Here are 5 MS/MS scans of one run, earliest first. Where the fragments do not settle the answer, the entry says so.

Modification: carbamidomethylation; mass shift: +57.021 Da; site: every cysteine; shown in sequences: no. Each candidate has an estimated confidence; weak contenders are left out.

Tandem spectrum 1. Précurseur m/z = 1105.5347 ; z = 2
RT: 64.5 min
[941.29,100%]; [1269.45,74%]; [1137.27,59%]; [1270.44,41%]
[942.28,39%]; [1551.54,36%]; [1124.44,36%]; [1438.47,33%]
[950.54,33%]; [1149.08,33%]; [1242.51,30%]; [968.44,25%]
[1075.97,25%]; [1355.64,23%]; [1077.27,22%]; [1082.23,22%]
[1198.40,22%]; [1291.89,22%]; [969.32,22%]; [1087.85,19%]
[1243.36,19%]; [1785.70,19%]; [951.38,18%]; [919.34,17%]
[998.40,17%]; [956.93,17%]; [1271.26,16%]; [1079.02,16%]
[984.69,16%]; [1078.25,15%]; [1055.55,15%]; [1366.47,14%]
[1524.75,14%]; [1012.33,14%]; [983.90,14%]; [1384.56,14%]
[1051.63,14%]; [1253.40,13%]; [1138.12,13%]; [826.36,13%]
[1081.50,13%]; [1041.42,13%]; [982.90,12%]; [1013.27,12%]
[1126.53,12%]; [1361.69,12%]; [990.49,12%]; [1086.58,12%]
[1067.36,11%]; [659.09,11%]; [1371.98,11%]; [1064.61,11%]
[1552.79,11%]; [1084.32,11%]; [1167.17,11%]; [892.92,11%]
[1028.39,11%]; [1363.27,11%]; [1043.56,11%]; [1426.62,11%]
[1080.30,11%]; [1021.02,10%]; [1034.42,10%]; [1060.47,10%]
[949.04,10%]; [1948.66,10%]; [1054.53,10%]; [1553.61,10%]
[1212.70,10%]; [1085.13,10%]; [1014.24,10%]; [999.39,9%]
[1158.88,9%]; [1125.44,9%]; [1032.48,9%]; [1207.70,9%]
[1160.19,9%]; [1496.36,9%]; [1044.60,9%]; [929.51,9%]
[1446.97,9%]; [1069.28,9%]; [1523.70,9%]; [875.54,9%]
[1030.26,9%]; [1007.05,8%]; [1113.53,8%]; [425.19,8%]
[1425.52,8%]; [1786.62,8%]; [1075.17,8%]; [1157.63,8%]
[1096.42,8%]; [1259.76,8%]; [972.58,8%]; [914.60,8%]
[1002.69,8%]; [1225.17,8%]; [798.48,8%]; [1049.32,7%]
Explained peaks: y3 +YDK = 425.19; y5 +SF = 659.09; y8 +PVI = 968.44; y10 +TE = 1198.40; y11 +A = 1269.45; y12 +N(deam) = 1384.56; b6 = 826.36; b7 +N(deam) = 941.29; b8 +A = 1012.33; b10 +TE = 1242.51; b12 +PV = 1438.47; b13 +I = 1551.54; b15 +SF = 1785.70; b16 +Y = 1948.66; b17(2+) +D = 1032.48; y12-H2O = 1366.47; b7+i = 942.28; b10+i = 1243.36; y11+i = 1270.44; b15+i = 1786.62
Candidates, best first:
1. RLETYYN(deam)ATEPVISFYDK (probable, 90%)
Modified residues: deamidation on N7
Calculated monoisotopic mass: 2209.0579 Da
Precursor mass error: -1.4 ppm
Precursor neutral mass: 2209.055 Da

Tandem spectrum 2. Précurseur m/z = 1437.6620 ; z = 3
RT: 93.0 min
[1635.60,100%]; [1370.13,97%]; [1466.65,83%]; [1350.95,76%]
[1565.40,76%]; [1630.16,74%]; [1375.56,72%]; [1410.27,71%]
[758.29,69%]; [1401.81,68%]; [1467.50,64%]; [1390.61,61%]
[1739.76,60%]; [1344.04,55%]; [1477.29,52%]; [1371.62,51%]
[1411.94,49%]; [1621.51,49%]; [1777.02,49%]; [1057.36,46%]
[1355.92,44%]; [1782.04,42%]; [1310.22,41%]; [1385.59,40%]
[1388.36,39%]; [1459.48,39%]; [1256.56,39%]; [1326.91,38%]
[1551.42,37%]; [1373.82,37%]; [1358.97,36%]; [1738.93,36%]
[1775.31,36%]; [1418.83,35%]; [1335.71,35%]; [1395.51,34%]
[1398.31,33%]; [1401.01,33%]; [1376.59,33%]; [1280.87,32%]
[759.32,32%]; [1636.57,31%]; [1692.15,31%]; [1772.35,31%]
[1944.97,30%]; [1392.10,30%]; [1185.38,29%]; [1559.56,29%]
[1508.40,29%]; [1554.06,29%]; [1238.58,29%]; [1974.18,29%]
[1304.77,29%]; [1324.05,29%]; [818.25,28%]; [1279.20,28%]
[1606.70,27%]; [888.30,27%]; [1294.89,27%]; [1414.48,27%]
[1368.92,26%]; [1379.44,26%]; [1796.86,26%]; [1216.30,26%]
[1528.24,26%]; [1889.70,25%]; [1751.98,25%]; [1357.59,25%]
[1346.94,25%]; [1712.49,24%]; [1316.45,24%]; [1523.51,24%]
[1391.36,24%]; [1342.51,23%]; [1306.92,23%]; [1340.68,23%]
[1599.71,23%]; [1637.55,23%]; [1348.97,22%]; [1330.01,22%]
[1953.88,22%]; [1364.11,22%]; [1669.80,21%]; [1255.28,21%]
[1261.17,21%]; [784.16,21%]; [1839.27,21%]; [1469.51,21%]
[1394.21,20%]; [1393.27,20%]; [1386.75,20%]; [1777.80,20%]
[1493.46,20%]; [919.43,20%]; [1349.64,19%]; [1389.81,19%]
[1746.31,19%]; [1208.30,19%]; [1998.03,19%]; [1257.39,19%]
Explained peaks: y7 = 758.29; y10 +AVE = 1057.36; y11 +Q = 1185.38; y12 +A = 1256.56; y14 +PL = 1466.65; y24(2+) = 1279.20; y26(2+) +FD = 1410.27; y27(2+) +V = 1459.48; y30(2+) +QNV = 1630.16; y32(2+) +SM = 1739.76; y33(2+) +A = 1775.31; b23(2+) = 1344.04; b27(2+) = 1528.24; y12-H2O = 1238.58; y16-H2O = 1606.70; b33-H2O(2+) = 1796.86; y35(2+) or a16 = 1889.70; y7+i = 759.32; y12+i = 1257.39; y14+i = 1467.50
Candidates, best first:
1. EM(ox)QENDASMQNVVFDYLHATAFQ(deam)GTPLAQAVEGPSENVR (unlikely, 35%)
2. EMQENDASM(ox)QNVVFDYLHATAFQ(deam)GTPLAQAVEGPSENVR (unlikely, 35%)
3. EM(ox)QEN(deam)DASMQNVVFDYLHATAFQGTPLAQAVEGPSENVR (unlikely, 5%)
Precursor neutral mass: 4309.964 Da

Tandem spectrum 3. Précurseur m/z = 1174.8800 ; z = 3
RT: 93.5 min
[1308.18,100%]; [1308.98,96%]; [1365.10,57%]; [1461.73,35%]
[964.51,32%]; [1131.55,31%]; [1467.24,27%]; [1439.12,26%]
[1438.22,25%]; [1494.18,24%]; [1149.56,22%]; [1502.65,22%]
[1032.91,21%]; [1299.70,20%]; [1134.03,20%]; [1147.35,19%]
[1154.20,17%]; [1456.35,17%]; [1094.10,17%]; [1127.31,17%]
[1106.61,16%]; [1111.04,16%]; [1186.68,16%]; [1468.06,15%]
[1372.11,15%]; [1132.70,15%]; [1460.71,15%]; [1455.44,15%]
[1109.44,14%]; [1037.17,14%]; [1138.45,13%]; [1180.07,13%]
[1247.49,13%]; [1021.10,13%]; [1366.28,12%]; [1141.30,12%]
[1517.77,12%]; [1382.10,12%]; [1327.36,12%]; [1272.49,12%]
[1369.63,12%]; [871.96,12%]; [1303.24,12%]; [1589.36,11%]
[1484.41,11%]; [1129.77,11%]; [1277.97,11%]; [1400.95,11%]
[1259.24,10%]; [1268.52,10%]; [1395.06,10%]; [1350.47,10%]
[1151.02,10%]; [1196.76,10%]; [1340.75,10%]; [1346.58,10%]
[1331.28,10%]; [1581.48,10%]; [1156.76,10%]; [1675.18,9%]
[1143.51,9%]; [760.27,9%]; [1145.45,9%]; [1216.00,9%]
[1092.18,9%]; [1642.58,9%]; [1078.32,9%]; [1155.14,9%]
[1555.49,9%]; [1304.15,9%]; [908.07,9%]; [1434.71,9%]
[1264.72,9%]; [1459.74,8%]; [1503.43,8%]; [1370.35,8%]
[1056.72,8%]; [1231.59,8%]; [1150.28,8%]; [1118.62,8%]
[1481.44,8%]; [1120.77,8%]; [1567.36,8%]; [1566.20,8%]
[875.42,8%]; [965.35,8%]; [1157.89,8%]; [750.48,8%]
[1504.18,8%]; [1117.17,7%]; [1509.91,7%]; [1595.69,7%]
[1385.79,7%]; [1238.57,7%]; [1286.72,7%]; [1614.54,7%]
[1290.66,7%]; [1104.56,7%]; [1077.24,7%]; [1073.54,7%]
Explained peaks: y8 = 964.51; y12 = 1369.63; y18(2+) = 1021.10; y19(2+) +A = 1056.72; y20(2+) +Q = 1120.77; y23(2+) +PMM(ox) = 1308.18; y24(2+) +L = 1365.10; y25(2+) +F = 1438.22; y26(2+) +Q(deam) = 1502.65; b9-H2O = 1118.62; y8+i = 965.35
Candidates, best first:
1. IEFEQ(deam)FLPMM(ox)QAISNNKDQGGYEDFVEGLR (unlikely, 20%)
2. IEFEQFLPM(ox)MQ(deam)AISNNKDQGGYEDFVEGLR (unlikely, 15%)
3. IEFEQFLPM(ox)MQAISNN(deam)KDQGGYEDFVEGLR (unlikely, 15%)
4. IEFEQ(deam)FLPM(ox)MQAISNNKDQGGYEDFVEGLR (unlikely, 15%)
Precursor neutral mass: 3521.618 Da

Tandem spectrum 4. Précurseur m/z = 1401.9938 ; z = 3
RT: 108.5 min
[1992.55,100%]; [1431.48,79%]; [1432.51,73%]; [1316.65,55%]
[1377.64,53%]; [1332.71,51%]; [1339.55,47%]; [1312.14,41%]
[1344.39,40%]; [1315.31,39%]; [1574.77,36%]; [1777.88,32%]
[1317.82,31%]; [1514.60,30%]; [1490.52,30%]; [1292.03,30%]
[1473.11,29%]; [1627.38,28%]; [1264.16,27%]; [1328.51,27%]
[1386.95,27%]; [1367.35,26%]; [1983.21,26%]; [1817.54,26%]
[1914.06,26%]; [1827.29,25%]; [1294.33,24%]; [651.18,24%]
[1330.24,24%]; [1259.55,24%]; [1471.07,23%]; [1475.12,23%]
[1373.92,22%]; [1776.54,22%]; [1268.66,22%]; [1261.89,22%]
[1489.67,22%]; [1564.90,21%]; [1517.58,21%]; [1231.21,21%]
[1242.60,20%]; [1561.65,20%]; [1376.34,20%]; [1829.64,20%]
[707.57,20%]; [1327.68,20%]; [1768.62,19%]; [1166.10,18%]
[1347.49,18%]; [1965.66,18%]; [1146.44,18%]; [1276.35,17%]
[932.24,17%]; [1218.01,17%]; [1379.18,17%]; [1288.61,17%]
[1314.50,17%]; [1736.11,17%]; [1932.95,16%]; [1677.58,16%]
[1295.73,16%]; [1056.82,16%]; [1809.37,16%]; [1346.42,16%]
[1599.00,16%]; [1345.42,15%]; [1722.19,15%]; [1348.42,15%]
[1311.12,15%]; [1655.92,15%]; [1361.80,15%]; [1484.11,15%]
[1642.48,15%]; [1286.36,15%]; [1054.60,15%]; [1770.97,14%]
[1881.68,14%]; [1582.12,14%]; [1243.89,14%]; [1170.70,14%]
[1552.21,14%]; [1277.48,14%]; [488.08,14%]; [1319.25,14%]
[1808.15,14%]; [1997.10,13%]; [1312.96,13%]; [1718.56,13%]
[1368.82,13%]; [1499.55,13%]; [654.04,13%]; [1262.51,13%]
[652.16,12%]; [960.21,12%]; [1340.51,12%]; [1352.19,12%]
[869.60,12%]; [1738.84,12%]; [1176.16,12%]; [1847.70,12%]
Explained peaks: y9 = 1170.70; y16 = 1847.70; y21(2+) = 1218.01; y23(2+) +IE = 1339.55; y25(2+) +AI = 1431.48; b28(2+) = 1517.58; b29(2+) +E = 1582.12; b35(2+) = 1965.66; b26-H2O(2+) = 1377.64; b33-H2O(2+) = 1817.54; b25(2+) or y23-H2O(2+) = 1330.24
Candidates, best first:
1. MLGQTPTKEELDAIIEEVDEDGSGTIDFEEFLVM(ox)MVR(cit) (unlikely, 15%)
2. MLGQTPTKEELDAIIEEVDEDGSGTIDFEEFLVMM(ox)VR(cit) (unlikely, 15%)
3. MLGQTPTKEELDAIIEEVDEDGSGTIDFEEFLVM(ox)MVR via the M+1 peak (unlikely, 5%)
Precursor neutral mass: 4202.960 Da

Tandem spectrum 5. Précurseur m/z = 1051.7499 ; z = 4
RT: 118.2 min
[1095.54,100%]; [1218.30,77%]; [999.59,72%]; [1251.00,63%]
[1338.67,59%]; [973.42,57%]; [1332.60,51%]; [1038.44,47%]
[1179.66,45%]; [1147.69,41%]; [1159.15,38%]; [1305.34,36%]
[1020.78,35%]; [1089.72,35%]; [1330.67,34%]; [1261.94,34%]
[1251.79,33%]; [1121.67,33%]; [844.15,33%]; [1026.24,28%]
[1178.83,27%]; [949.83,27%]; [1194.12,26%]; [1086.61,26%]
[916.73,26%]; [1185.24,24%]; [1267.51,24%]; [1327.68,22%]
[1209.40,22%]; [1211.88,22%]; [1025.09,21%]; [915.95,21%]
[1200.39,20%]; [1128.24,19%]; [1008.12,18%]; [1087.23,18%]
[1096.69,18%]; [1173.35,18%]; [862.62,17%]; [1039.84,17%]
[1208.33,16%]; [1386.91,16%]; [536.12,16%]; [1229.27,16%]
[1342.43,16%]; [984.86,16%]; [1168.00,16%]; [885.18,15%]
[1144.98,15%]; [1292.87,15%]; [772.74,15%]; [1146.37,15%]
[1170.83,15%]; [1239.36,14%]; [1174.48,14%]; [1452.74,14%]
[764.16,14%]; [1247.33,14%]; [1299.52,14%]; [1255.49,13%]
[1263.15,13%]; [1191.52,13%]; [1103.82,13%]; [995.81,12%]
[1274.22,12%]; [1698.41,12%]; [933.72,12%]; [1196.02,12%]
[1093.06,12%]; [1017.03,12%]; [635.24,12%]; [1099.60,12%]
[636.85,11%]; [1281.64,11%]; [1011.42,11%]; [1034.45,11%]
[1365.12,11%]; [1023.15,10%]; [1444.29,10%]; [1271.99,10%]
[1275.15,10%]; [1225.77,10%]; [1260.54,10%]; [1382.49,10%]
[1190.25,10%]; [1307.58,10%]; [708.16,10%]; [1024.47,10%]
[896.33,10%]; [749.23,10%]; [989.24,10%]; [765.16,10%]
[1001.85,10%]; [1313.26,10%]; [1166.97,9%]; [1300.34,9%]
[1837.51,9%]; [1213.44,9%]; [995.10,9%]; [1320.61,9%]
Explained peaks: y4 = 536.12; y5 +V = 635.24; y8 +EFL = 1024.47; y14(2+) = 844.15; y17(2+) +DGS = 973.42; y18(2+) +E = 1038.44; y19(2+) +D = 1095.54; y20(2+) +V = 1144.98; y21(2+) +E = 1209.40; y22(2+) +E = 1274.22; y23(2+) +I = 1330.67
Candidates, best first:
1. M(ox)LGQTPTKEELDAIIEEVDEDGSGTIDFEEFLVMMVR via the M+1 peak (likely, 80%)
2. M(ox)LGQ(deam)TPTKEELDAIIEEVDEDGSGTIDFEEFLVMMVR (unlikely, 5%)
Precursor neutral mass: 4202.970 Da (M+1 peak)

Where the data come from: The proteins had been digested by trypsin. Fragmentation: CID. Low-resolution MS/MS; allow 0.5 m/z on fragment masses.